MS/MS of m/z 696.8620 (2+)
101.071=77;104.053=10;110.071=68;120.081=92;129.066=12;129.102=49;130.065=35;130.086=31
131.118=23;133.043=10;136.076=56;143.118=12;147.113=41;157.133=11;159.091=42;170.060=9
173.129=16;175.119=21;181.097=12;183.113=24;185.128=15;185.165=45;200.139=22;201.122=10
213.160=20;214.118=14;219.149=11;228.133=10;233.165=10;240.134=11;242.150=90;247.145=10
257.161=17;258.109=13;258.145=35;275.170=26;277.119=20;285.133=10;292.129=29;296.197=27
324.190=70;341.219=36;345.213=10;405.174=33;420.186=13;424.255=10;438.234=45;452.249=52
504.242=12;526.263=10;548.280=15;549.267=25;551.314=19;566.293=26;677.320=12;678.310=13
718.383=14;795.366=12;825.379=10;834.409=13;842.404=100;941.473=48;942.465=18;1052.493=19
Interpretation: [Gln->pyro-Glu]-QVLQVFEQYQK (confident)
Calculated monoisotopic mass: 1391.7085 Da
Precursor mass error: +0.7 ppm
Cleavages seen: 7 of 10
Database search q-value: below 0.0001
Protein: Sperm-associated antigen 6 (JEQ12_004159, A0A836A3B8)
Position in protein: 5-15
Species: Ovis aries
Neutral mass: 1391.709 Da
Matched peaks: Q immonium = 101.071 | F immonium = 120.081 | y1-18 = 129.102 | y1-17 = 130.086 | Y immonium = 136.076 | y1 = 147.113 | a2 = 183.113 | internal VL-28 = 185.165 | internal QV-28 = 200.139 | internal VL = 213.160 | internal VF-28 = 219.149 | internal QV = 228.133 | internal LQ = 242.150 | internal VF = 247.145 | y2-18 = 257.161 | internal EQ = 258.109 | y2-17 = 258.145 | y2 = 275.170 | internal FE = 277.119 | internal QY = 292.129 | a3 = 296.197 | b3 = 324.190 | internal VLQ = 341.219 | internal FEQ = 405.174 | internal QYQ = 420.186 | a4 = 424.255 | y3 = 438.234 | b4 = 452.249 | internal QVFE = 504.242 | y8-18^2 = 526.263 | y4-18 = 548.280 | y4-17 = 549.267 | b5 = 551.314 | y4 = 566.293 | y5-18 = 677.320 | y5-17 = 678.310 | y6-17 = 825.379 | y6 = 842.404 | y7 = 941.473

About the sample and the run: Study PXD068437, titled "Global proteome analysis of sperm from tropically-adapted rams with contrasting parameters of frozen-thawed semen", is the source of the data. Taxonomy: Ovis aries. Sample conditions: strain: hair sheep. The protein sample was treated with trypsin for digestion. Spectrometer: Q Exactive Plus.